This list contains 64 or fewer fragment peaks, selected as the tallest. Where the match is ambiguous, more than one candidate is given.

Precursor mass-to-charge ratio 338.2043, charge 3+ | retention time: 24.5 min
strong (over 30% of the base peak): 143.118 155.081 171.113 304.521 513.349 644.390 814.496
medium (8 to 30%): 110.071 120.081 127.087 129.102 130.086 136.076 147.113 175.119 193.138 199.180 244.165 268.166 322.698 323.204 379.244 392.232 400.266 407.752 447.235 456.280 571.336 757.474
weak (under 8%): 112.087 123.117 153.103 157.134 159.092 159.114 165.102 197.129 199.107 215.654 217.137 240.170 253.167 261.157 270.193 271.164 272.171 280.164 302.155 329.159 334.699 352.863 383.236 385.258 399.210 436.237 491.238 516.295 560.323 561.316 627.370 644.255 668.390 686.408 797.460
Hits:
1. TPGLMIRPK | 99%
Calculated mass: 1011.5899 Da | Error: +1.1 ppm | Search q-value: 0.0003 | Measured neutral mass: 1011.591 Da | Residues the ladder does not order: none
Labelled peaks: 147.113 -> y1 +K, 244.165 -> y2 +P, 400.266 -> y3 +R, 513.349 -> y4 +I, 644.390 -> y5 +M, 322.698 -> y5 2+, 757.474 -> y6 +L, 379.244 -> y6 2+, 814.496 -> y7 +G, 407.752 -> y7 2+, 272.171 -> y7 3+, 456.280 -> y8 2+ +P, 304.521 -> y8 3+, 199.107 -> b2 +TP, 129.102 -> y1-H2O, 130.086 -> y1-NH3, 383.236 -> y3-NH3, 627.370 -> y5-NH3, 171.113 -> a2, 127.087 -> PG-CO internal, 155.081 -> PG internal, 268.166 -> PGL internal, 270.193 -> IR internal, 302.155 -> GLM internal, 668.390 -> PGLMIR internal, 112.087 -> immonium R-NH3

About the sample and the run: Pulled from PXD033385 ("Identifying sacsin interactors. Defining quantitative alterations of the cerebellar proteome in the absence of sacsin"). Species listed for the study: Homo sapiens and Mus musculus. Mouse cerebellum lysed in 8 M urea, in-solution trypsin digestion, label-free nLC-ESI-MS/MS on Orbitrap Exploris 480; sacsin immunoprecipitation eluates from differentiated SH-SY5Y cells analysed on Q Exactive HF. Experimental condition: strain: C57BL/6; material: cerebellum; genotype: Sacs knockout; extract: whole tissue lysate (8 M urea); method: Orbitrap Exploris 480. The digestion used trypsin. Dissociation method: HCD.